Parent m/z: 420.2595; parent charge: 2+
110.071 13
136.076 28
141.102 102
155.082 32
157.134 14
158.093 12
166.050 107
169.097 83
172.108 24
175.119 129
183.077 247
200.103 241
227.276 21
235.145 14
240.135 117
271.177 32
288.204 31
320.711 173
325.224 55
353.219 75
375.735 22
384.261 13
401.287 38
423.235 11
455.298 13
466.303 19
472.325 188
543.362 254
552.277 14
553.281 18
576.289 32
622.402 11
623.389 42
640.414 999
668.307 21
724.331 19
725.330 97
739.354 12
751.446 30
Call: AQPAAIIR
ID confidence: 0.99
Could also be: -
Elemental formula: C37H66N12O10
Theoretical neutral mass: 838.5025 Da
Explained intensity: 84%
Backbone bonds with an ion: 6 of 7
Fragment ions:
141.102 → internal-PA-CO
158.093 → y1-NH3
169.097 → internal-PA
172.108 → a2
175.119 → y1
183.077 → b2-NH3
200.103 → b2
240.135 → internal-PAA
271.177 → y2-NH3
288.204 → y2
320.711 → y6(2+)
353.219 → internal-PAAI
384.261 → y3-NH3
401.287 → y3
455.298 → y4-NH3
466.303 → internal-PAAII
472.325 → y4
543.362 → y5
623.389 → y6-NH3
640.414 → y6
751.446 → y7-NH3

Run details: Digest: trypsin. Tandem mass spectra were obtained by HCD.